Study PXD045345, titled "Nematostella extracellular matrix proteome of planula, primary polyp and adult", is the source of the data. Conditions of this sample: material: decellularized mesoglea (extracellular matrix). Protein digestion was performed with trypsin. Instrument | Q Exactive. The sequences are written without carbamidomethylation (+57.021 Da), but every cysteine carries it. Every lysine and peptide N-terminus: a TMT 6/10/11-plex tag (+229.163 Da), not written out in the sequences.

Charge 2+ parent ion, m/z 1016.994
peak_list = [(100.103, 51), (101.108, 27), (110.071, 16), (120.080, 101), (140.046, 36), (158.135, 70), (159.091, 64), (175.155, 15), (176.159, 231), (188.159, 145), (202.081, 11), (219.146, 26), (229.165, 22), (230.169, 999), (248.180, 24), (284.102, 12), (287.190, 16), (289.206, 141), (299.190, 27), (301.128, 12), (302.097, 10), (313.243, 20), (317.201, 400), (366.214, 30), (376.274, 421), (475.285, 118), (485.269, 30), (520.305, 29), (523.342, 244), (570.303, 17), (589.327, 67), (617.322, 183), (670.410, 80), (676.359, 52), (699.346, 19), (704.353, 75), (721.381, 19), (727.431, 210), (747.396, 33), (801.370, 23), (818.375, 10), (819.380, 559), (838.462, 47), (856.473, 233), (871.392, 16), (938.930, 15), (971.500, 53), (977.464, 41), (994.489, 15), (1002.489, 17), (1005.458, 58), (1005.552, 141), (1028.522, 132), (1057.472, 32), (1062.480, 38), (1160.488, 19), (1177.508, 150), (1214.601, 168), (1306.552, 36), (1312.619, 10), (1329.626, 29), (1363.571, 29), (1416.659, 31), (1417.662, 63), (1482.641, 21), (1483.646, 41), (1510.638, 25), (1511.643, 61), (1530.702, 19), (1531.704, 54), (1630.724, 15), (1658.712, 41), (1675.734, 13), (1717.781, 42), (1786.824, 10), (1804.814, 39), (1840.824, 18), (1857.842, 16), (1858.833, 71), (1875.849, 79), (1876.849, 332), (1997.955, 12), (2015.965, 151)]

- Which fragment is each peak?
  120.080 -> imm(F) | 159.091 -> imm(W) | 202.081 -> int(NS) | 230.169 -> cleaved tag | 289.206 -> a1 | 301.128 -> int(WN) | 302.097 -> int(GDE) | 317.201 -> b1 | 376.274 -> y1 | 475.285 -> a2 | 485.269 -> b2-H2O | 523.342 -> y2 | 589.327 -> a3 | 617.322 -> b3 | 670.410 -> y3 | 676.359 -> a4 | 704.353 -> b4 | 727.431 -> y4 | 801.370 -> b5-H2O | 819.380 -> b5 | 838.462 -> y5-H2O | 856.473 -> y5 | 971.500 -> y6 | 977.464 -> a6 | 1005.458 -> b6 | 1028.522 -> y7 | 1062.480 -> b7 | 1160.488 -> b8-NH3 | 1177.508 -> b8 | 1214.601 -> y8 | 1306.552 -> b9 | 1329.626 -> y9 | 1363.571 -> b10 | 1416.659 -> y10 | 1482.641 -> a11 | 1510.638 -> b11 | 1530.702 -> y11

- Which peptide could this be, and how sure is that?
    SWNSDWGDEGFFK: high

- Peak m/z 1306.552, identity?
  At m/z 1306.552 the ion is b9, which denotes the first 9 residues (SWNSDWGDE), charge 1+.